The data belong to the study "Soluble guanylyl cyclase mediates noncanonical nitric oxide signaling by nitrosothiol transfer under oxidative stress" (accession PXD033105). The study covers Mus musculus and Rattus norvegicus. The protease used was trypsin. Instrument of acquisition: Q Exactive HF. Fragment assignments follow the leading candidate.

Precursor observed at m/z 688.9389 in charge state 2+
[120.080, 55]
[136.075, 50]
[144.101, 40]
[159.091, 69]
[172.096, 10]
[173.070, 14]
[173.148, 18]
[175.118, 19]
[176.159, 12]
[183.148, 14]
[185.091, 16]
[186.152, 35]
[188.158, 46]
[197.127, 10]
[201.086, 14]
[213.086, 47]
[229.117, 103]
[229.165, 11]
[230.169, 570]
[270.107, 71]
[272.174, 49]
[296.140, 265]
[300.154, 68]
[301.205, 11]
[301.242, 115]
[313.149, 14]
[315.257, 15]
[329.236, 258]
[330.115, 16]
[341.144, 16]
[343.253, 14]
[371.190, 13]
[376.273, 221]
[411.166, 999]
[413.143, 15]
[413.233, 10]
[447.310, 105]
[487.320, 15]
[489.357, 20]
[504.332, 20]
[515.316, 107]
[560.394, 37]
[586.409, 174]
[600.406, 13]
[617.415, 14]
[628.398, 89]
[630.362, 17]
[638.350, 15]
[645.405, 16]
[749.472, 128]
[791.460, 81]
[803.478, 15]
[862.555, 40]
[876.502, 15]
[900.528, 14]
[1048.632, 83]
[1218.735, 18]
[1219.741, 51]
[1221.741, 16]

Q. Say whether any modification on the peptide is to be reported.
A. Yes, specifically a TMT 6/10/11-plex tag on the N-terminus and a TMT 6/10/11-plex tag on K7.

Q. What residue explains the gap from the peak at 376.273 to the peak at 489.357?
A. For a gap of 113.084, the match is leucine or isoleucine (L/I), with residue mass 113.084.

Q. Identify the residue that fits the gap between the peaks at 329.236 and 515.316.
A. The match is tryptophan (W): gap 186.080, residue mass 186.079.

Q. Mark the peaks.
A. 376.273 (y1 +K(tmt)), 489.357 (y2 +I), 586.409 (y3 +P), 749.472 (y4 +Y), 862.555 (y5 +I), 1048.632 (y6 +W), 329.236 (b1 +(tmt)-V), 515.316 (b2 +W), 628.398 (b3 +I), 791.460 (b4 +Y), 301.242 (a1), 487.320 (a2), 600.406 (a3), 136.075 (immonium Y), 159.091 (immonium W), 230.169 (whole tag)

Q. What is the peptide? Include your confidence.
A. (tmt)-VWIYPIK(tmt)
Certainty: 99%
Also possible: none found

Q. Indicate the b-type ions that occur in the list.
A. b1, b2, b3 and b4.

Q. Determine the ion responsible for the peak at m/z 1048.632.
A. The ion observed at m/z 1048.632 is y6. It represents the last 6 residues (WIYPIK), charge 1+.